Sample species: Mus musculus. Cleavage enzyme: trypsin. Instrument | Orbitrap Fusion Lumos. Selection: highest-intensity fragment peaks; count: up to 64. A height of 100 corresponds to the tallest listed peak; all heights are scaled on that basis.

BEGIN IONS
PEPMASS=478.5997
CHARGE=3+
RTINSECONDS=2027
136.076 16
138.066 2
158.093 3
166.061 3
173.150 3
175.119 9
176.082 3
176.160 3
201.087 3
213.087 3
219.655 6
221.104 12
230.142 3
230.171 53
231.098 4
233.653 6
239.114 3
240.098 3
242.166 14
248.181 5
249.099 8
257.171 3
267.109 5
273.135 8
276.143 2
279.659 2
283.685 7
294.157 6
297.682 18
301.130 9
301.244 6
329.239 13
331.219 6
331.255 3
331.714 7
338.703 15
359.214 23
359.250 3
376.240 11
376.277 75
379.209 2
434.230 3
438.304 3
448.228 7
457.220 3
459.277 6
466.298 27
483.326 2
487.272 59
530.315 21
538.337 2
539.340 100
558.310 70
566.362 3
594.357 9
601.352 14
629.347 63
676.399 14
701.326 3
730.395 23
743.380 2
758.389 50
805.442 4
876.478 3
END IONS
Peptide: (+229.16)-EQAAEHYK(+229.16)
ID confidence: 99%
Modifications: a TMT 6/10/11-plex tag on the N-terminus and a TMT 6/10/11-plex tag on K8
Molecular formula: C58[13C]8H102N14[15N]2O19
Calculated mass: 1432.7716 Da
Mass error: +3.9 ppm
Matched intensity: 75%
Bond coverage: 7 of 7
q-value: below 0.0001
Protein match: Nuclear mitotic apparatus protein 1 (Numa1, E9Q7G0)
Residues: 1586-1593
Precursor neutral mass: 1432.777 Da
Order taken from the database: none
Peak annotations: Imm-Y at 136.076; int. AE at 201.087; cleaved tag at 230.171; int. EH-CO at 239.114; int. EH-H2O at 249.099; int. EH at 267.109; int. HY-CO at 273.135; int. HY at 301.130; a1 at 331.219; y3++ at 338.703; b1 at 359.214; y1-NH3 at 359.250; y1 at 376.277; b6++ at 448.228; a2 at 459.277; b2 at 487.272; a3 at 530.315; y2 at 539.340; b3 at 558.310; a4 at 601.352; b4 at 629.347; y3 at 676.399; a5 at 730.395; b5 at 758.389; y4 at 805.442; y5 at 876.478